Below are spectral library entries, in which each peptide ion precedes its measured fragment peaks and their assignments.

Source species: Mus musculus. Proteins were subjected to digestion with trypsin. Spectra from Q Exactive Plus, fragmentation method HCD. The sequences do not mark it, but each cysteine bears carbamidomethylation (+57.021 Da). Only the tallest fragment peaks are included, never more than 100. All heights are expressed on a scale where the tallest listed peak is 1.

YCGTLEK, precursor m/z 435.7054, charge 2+
66.106 / 0.08
70.066 / 0.56
72.081 / 0.69
74.061 / 0.06 <Imm-T>
84.045 / 0.13 <Imm-E-H2O>
84.081 / 0.48 <Imm-K-NH3>
86.097 / 0.51 <Imm-L/I>
87.056 / 0.04
88.040 / 0.03
91.055 / 0.03
97.728 / 0.04
101.071 / 0.06
102.055 / 0.14 <Imm-E>
104.053 / 0.07
110.071 / 0.23
112.087 / 0.05
115.050 / 0.03
115.087 / 0.05
119.049 / 0.04
120.081 / 0.13
129.066 / 0.03
129.102 / 0.49 <y1-H2O>
130.086 / 0.18 <y1-NH3>
132.081 / 0.04
133.043 / 0.04 <Imm-C(cam)>
136.076 / 1.00 <Imm-Y>
143.117 / 0.06
147.044 / 0.03
147.113 / 0.28 <y1>
155.081 / 0.08
158.092 / 0.07
167.081 / 0.11
169.133 / 0.04
171.112 / 0.05
171.149 / 0.04
173.092 / 0.11
173.128 / 0.12
175.119 / 0.36
181.097 / 0.26
183.076 / 0.05
183.149 / 0.07
185.092 / 0.13
197.128 / 0.03
198.124 / 0.03
199.107 / 0.03
201.086 / 0.15
201.124 / 0.05
204.134 / 0.04
207.112 / 0.06
209.092 / 0.03
211.144 / 0.03
215.139 / 0.03
226.119 / 0.11
227.102 / 0.03
233.095 / 0.15
237.135 / 0.03 <y4-NH3++>
240.134 / 0.05
244.165 / 0.03
246.123 / 0.05
249.637 / 0.10
250.139 / 0.15
254.149 / 0.12
255.147 / 0.08
258.144 / 0.11 <y2-H2O>
272.171 / 0.95
276.154 / 0.08 <y2>
282.144 / 0.13
296.107 / 0.04 <a2>
301.096 / 0.03 <int(CGT-H2O)>
306.657 / 0.05
319.106 / 0.05 <int(CGT)>
333.186 / 0.03
339.203 / 0.03
341.145 / 0.23
371.237 / 0.08
378.717 / 0.06
379.216 / 0.06
386.710 / 0.04
389.238 / 0.05 <y3>
400.206 / 0.03
402.220 / 0.03
404.224 / 0.05
408.262 / 0.05
417.722 / 0.03
418.174 / 0.03
426.239 / 0.07
426.685 / 0.03
441.745 / 0.04
498.267 / 0.21
499.269 / 0.30
515.258 / 0.03
547.308 / 0.20 <y5>
569.302 / 0.08
570.307 / 0.14
596.234 / 0.03
612.305 / 0.10
669.378 / 0.08
701.345 / 0.04
707.338 / 0.17 <y6>
772.422 / 0.04
Confidence in the match: 0.99

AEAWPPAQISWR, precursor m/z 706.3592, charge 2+
97.731 / 0.05
101.071 / 0.06 <Imm-Q>
102.055 / 0.05 <Imm-E>
104.053 / 0.01
106.051 / 0.02
106.059 / 0.05
106.170 / 0.02
110.071 / 0.15
120.081 / 0.28
127.087 / 0.01
129.066 / 0.01
129.093 / 0.01
129.102 / 0.19
130.065 / 0.03
130.086 / 0.05
132.080 / 0.04
133.043 / 0.01
136.076 / 0.20
141.102 / 0.03 <int(PA-CO)>
143.117 / 0.03
147.112 / 0.10
155.081 / 0.02
157.133 / 0.04
158.093 / 0.01 <y1-NH3>
159.078 / 0.02
159.091 / 0.45 <Imm-W>
169.097 / 0.04 <int(PA)>
169.133 / 0.02
171.113 / 0.03
173.092 / 0.07 <a2>
173.128 / 0.03 <int(IS-CO)>
175.119 / 0.13 <y1>
183.113 / 0.02 <int(IS-H2O)>
183.149 / 0.03
185.092 / 0.01
185.128 / 0.01
185.164 / 0.04
187.072 / 0.02
187.087 / 0.03
187.107 / 0.01
187.144 / 0.03
191.117 / 0.04
197.128 / 0.04
199.180 / 0.03
200.139 / 0.03
201.086 / 0.27 <b2>
201.123 / 0.05 <int(IS)>
204.134 / 0.03
215.138 / 0.04
217.081 / 0.01
219.113 / 0.04
226.117 / 0.02
228.133 / 0.03
229.118 / 0.01
230.129 / 0.10 <int(AW-CO)>
239.116 / 0.01
240.133 / 0.01
242.150 / 0.01 <int(QI)>
249.159 / 0.05
258.124 / 0.06 <int(AW)>
261.157 / 0.01
267.110 / 0.01
272.124 / 0.24 <b3>
277.154 / 0.02
297.156 / 0.02 <int(PAQ)>
305.183 / 0.01
312.155 / 0.01
342.144 / 0.03
369.177 / 0.03
394.208 / 0.02 <int(PPAQ)>
413.183 / 0.04
429.236 / 0.11 <y7++>
430.209 / 0.07 <a4>
446.274 / 0.01
448.230 / 0.03 <y3>
458.203 / 0.05 <b4>
477.761 / 0.63 <y8++>
507.290 / 0.01 <int(PPAQI)>
516.292 / 0.03
561.308 / 0.03 <y4>
574.329 / 0.03
638.339 / 0.01
661.324 / 0.01
689.367 / 0.05 <y5>
739.412 / 0.01
759.484 / 0.03
760.403 / 0.04 <y6>
784.465 / 0.06
803.409 / 0.03
805.372 / 0.03
811.377 / 0.02
857.461 / 0.25 <y7>
861.536 / 0.02
937.496 / 0.06 <y8-NH3>
938.483 / 0.04
954.513 / 1.00 <y8>
954.672 / 0.01
1140.583 / 0.03 <y9>
1192.695 / 0.02
1211.628 / 0.01 <y10>
Confidence in the match: 0.99

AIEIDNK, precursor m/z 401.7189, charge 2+
56.050 / 0.03
60.045 / 0.02
66.262 / 0.02
68.702 / 0.01
69.070 / 0.02
70.029 / 0.01
70.066 / 0.10
72.081 / 0.14
74.061 / 0.02
84.045 / 0.05 <Imm-E-H2O>
84.081 / 0.16 <Imm-K-NH3>
86.097 / 0.96 <Imm-L/I>
87.056 / 0.02 <Imm-N>
88.040 / 0.02 <Imm-D>
89.071 / 0.03
97.730 / 0.02
101.071 / 0.04
101.108 / 0.01 <Imm-K>
102.055 / 0.04 <Imm-E>
104.053 / 0.02
110.071 / 0.07
113.071 / 0.02
115.087 / 0.01
120.081 / 0.07
129.066 / 0.02
129.102 / 0.30 <y1-H2O>
130.086 / 0.07 <y1-NH3>
136.076 / 0.04
141.066 / 0.01
143.118 / 0.06
147.113 / 0.11 <y1>
157.133 / 1.00 <a2>
158.092 / 0.02
166.086 / 0.01
171.076 / 0.04
171.112 / 0.02
173.128 / 0.08
175.119 / 0.24
183.076 / 0.01
185.128 / 0.19 <b2>
187.144 / 0.02
197.128 / 0.09
199.180 / 0.02
200.103 / 0.01
200.139 / 0.02
201.123 / 0.04 <int(ID-CO)>
204.135 / 0.01
209.091 / 0.03
215.139 / 0.10 <int(IE-CO)>
216.098 / 0.03
219.079 / 0.04
223.083 / 0.01
225.123 / 0.05 <int(IE-H2O)>
226.118 / 0.06
227.102 / 0.01
229.118 / 0.02 <int(ID)>
229.154 / 0.02
230.077 / 0.02 <int(DN)>
243.135 / 0.04 <int(IE)>
244.129 / 0.06 <y2-NH3>
247.075 / 0.02
261.155 / 0.26 <y2>
312.151 / 0.02
314.172 / 0.01 <b3>
323.135 / 0.05
340.149 / 0.04 <int(EID-H2O)>
341.146 / 0.04
343.160 / 0.01 <int(IDN)>
356.658 / 0.03
357.150 / 0.02
358.158 / 0.02 <int(EID)>
359.154 / 0.04 <y3-NH3>
362.659 / 0.02
371.662 / 0.07
372.156 / 0.03
373.208 / 0.02
374.186 / 0.01
376.182 / 0.16 <y3>
383.193 / 0.03
384.188 / 0.02
385.219 / 0.02
386.675 / 0.02
392.679 / 0.04
393.171 / 0.02
404.223 / 0.02
409.171 / 0.02
416.263 / 0.01
432.256 / 0.01
447.218 / 0.02
487.297 / 0.03
489.266 / 0.09 <y4>
558.334 / 0.05
560.313 / 0.01
583.273 / 0.02
600.297 / 0.08 <y5-H2O>
603.350 / 0.02
605.335 / 0.01
613.326 / 0.01
618.308 / 0.25 <y5>
631.351 / 0.02
Confidence in the match: 0.99

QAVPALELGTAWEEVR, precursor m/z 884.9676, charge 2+
129.102 / 0.45
130.086 / 0.21
136.075 / 0.30
141.102 / 0.05
147.112 / 0.28
155.081 / 0.11
157.133 / 0.09
159.077 / 0.05
159.091 / 0.19 <Imm-W>
169.097 / 0.06
169.133 / 0.06
171.112 / 0.06
172.107 / 0.06 <a2>
173.128 / 0.18
175.119 / 0.32 <y1>
182.092 / 0.16 <b2-H2O>
183.113 / 0.06
183.148 / 0.10
185.128 / 0.12
186.089 / 0.06
197.128 / 0.17
200.102 / 0.25 <b2>
200.139 / 0.15
201.087 / 0.17
201.123 / 0.07
211.144 / 0.11
213.086 / 0.07
215.138 / 0.36
226.119 / 0.05
226.155 / 0.06
228.134 / 0.16
230.112 / 0.57 <int(GTA)>
233.128 / 0.06
233.164 / 0.07
234.144 / 0.10
235.154 / 0.06
243.109 / 0.06
243.134 / 0.23
244.165 / 0.67
248.138 / 0.30
262.151 / 0.12
276.134 / 0.11
277.116 / 0.06
281.161 / 0.11 <b3-H2O>
282.144 / 0.14 <b3-NH3>
282.179 / 0.06 <int(PAL)>
285.157 / 0.06
299.171 / 0.46 <b3>
300.154 / 0.05 <int(ELG)>
305.182 / 0.10
312.156 / 0.14
327.126 / 0.05
330.141 / 0.07
344.155 / 0.31
376.218 / 0.17
389.183 / 0.05
403.164 / 0.26
411.224 / 0.13 <int(PALE)>
457.241 / 0.11
505.267 / 0.10
538.254 / 0.05
542.285 / 0.17
601.322 / 0.16
618.342 / 0.16
641.350 / 0.05
656.331 / 0.05
694.342 / 0.12
759.300 / 0.11
765.415 / 0.17
771.423 / 0.23
816.431 / 0.11
841.420 / 0.12
868.497 / 0.10
875.452 / 0.22
878.501 / 0.12
879.498 / 0.16 <b9>
890.441 / 0.11 <y7>
943.504 / 0.06
947.456 / 0.33 <y8>
974.472 / 0.05
1013.537 / 0.09
1049.608 / 0.06
1058.558 / 0.06
1060.546 / 0.15 <y9>
1142.602 / 0.23
1162.620 / 0.11
1163.638 / 0.16
1164.668 / 0.05
1189.588 / 0.18 <y10>
1254.671 / 0.43
1291.669 / 0.10
1292.688 / 0.13
1302.666 / 0.14 <y11>
1312.700 / 0.38
1373.703 / 0.10 <y12>
1421.727 / 0.10
1425.774 / 0.06
1470.759 / 1.00 <y13>
1492.780 / 0.12
1539.827 / 0.06
Confidence in the match: 0.99